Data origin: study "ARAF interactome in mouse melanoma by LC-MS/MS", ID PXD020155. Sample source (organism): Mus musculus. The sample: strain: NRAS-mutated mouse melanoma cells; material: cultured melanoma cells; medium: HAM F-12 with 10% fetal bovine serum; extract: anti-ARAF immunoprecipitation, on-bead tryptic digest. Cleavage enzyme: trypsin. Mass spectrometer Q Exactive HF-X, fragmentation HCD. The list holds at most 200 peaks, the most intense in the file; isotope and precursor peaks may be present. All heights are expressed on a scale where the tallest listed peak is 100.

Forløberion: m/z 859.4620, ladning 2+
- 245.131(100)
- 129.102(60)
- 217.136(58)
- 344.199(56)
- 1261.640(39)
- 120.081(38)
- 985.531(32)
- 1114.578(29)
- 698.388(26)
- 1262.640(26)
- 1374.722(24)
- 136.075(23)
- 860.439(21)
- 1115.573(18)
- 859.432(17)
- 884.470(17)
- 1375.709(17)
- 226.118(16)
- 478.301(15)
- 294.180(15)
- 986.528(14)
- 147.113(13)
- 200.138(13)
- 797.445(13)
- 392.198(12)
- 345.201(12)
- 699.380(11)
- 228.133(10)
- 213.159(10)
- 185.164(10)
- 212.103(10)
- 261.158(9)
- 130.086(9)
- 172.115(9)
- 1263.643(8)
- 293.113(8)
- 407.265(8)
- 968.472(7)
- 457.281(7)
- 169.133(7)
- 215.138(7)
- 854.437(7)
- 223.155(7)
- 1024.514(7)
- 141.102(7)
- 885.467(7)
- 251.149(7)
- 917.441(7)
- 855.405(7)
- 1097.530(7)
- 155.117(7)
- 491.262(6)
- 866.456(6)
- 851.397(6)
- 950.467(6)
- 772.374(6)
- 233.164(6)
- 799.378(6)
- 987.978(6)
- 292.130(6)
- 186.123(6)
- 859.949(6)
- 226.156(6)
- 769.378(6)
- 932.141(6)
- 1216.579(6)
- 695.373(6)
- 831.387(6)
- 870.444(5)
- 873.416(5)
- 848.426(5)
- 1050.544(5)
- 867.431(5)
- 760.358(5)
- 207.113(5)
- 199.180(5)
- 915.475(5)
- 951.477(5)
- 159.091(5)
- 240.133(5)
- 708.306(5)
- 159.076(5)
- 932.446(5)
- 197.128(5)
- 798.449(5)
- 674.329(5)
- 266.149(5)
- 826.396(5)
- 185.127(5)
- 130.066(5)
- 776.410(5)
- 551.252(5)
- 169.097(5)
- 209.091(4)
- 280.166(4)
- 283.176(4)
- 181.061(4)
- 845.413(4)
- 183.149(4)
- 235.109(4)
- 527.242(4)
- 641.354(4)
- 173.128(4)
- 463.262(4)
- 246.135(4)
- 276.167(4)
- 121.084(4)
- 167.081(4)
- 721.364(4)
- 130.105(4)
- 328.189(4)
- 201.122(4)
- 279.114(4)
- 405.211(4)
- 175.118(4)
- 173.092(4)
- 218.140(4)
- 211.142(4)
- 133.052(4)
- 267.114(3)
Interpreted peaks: 120.081: imm. F, 121.084: imm. F isotope, 129.102: y1-H2O, 130.086: y1-NH3, 130.105: y1-H2O isotope, 136.075: imm. Y, 147.113: y1, 185.127: int AI, 185.164: int LV-CO, 207.113: int YA-CO, 213.159: int LV, 217.136: a2, 218.140: a2 isotope, 233.164: int LF-CO, 235.109: int YA, 245.131: b2, 246.135: b2 isotope, 261.158: int LF, 276.167: y2-H2O, 292.130: int GYA, 294.180: y2, 344.199: b3, 345.201: b3 isotope, 405.211: int GYAI, 407.265: y3, 457.281: b4, 478.301: y4, 641.354: y5, 698.388: y6, 797.445: y7, 798.449: y7 isotope, 985.531: y9, 986.528: y9 isotope, 1114.578: y10, 1115.573: y10 isotope, 1261.640: y11, 1262.640: y11 isotope, 1263.643: y11 2nd isotope, 1374.722: y12
Rank 1: MLVLFETSVGYAIFK
ID confidence: very strong, 99%
Explained intensity: 58%
Source protein: Nucleolar protein 58 (Nop58, Q6DFW4)
Position in protein: 1-15
Protein's organism: Mus musculus
Measured neutral mass: 1716.909 Da
Residues the ladder does not order: M1-L2, T7-S8